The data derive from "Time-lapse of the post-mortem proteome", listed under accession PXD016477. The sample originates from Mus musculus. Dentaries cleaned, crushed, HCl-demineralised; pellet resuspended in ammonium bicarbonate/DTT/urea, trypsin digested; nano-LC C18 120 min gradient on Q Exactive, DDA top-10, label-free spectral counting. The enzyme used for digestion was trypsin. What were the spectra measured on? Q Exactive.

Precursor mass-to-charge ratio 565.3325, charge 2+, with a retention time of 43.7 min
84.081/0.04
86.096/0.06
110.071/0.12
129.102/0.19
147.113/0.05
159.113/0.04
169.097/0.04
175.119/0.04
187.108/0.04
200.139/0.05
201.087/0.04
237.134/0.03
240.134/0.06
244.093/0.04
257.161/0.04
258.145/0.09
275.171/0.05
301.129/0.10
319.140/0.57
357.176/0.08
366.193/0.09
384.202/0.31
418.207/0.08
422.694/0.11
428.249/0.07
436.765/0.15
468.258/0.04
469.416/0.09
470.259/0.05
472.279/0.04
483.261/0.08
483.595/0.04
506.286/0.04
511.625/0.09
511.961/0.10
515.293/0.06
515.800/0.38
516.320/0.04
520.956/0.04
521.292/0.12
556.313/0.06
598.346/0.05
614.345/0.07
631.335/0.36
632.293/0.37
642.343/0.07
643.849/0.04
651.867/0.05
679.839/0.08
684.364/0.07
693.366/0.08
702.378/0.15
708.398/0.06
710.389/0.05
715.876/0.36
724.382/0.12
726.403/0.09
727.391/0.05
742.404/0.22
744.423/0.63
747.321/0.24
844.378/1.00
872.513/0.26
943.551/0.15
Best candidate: VSAKIDQLQK (99%)
Chemical formula: C49H88N14O16; Precursor mass error: +0.2 ppm; Intensity explained: 39%; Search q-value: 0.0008; From protein: Apolipoprotein A-IV (Apoa4, P06728); Precursor neutral mass: 1128.650 Da
Fragment assignments:
84.081/0.04 K-NH3 immonium
86.096/0.06 L/I immonium
110.071/0.12 n/a
129.102/0.19 y_1-H2O
147.113/0.05 y_1
159.113/0.04 a_2
169.097/0.04 b_2-H2O
175.119/0.04 n/a
187.108/0.04 b_2
200.139/0.05 n/a
201.087/0.04 n/a
237.134/0.03 n/a
240.134/0.06 b_3-H2O
244.093/0.04 n/a
257.161/0.04 y_2-H2O
258.145/0.09 b_3
275.171/0.05 y_2
301.129/0.10 n/a
319.140/0.57 n/a
357.176/0.08 int IDQ
366.193/0.09 n/a
384.202/0.31 n/a
418.207/0.08 n/a
422.694/0.11 n/a
428.249/0.07 b_8++
436.765/0.15 y_7++
468.258/0.04 n/a
469.416/0.09 n/a
470.259/0.05 int IDQL
472.279/0.04 y_8++
483.261/0.08 n/a
483.595/0.04 n/a
506.286/0.04 n/a
511.625/0.09 n/a
511.961/0.10 n/a
515.293/0.06 n/a
515.800/0.38 y_9++
516.320/0.04 y_4
520.956/0.04 n/a
521.292/0.12 n/a
556.313/0.06 n/a
598.346/0.05 n/a
614.345/0.07 b_6
631.335/0.36 y_5
632.293/0.37 n/a
642.343/0.07 n/a
643.849/0.04 n/a
651.867/0.05 n/a
679.839/0.08 n/a
684.364/0.07 n/a
693.366/0.08 n/a
702.378/0.15 n/a
708.398/0.06 n/a
710.389/0.05 n/a
715.876/0.36 n/a
724.382/0.12 n/a
726.403/0.09 y_6-H2O
727.391/0.05 y_6-NH3
742.404/0.22 b_7
744.423/0.63 y_6
747.321/0.24 n/a
844.378/1.00 n/a
872.513/0.26 y_7
943.551/0.15 y_8